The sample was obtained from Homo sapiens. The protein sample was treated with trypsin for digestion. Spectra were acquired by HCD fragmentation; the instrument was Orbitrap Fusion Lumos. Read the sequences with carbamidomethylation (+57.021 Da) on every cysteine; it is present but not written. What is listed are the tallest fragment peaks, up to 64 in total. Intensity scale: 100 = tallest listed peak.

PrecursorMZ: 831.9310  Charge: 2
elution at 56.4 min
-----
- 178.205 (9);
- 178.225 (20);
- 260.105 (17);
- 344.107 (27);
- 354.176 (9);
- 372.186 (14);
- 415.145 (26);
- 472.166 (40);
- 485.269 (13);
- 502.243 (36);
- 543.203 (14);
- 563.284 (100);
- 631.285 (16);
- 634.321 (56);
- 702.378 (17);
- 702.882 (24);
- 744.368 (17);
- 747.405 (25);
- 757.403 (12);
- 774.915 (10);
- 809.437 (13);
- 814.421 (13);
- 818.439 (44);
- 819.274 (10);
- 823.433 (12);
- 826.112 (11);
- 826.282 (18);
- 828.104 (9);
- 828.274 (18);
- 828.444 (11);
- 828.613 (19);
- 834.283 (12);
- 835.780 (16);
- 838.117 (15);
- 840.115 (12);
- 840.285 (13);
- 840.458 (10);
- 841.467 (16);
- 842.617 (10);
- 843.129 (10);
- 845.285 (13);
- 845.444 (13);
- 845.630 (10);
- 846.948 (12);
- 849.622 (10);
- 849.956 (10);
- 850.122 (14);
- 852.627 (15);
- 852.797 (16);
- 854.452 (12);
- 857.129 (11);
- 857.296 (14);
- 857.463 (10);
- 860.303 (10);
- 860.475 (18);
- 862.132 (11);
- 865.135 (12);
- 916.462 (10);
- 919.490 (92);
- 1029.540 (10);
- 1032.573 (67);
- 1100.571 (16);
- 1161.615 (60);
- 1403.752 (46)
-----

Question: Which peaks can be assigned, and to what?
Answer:
* 563.28 = y(5)
* 634.32 = y(6)
* 747.41 = y(7)
* 818.44 = y(8)
* 919.49 = y(9)
* 1032.57 = y(10)
* 1161.62 = y(11)
* 1403.75 = y(12)
* 702.38 = y(12)^2
* 260.11 = b(2)
* 502.24 = b(3)
* 631.29 = b(4)
* 744.37 = b(5)
* 916.46 = b(7)
* 1029.54 = b(8)
* 1100.57 = b(9)
* 757.40 = y(13)-18^2
* 354.18 = internal K[GG]E-18
* 372.19 = internal K[GG]E
* 485.27 = internal K[GG]EI
* 702.88 = y(12)^2+i

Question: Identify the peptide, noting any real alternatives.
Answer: MQK[GG]EITALAPSTMK [99%]

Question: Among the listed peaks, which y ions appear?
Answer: y5, y6, y7, y8, y9, y10, y11 and y12.

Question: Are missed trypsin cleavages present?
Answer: No missed sites.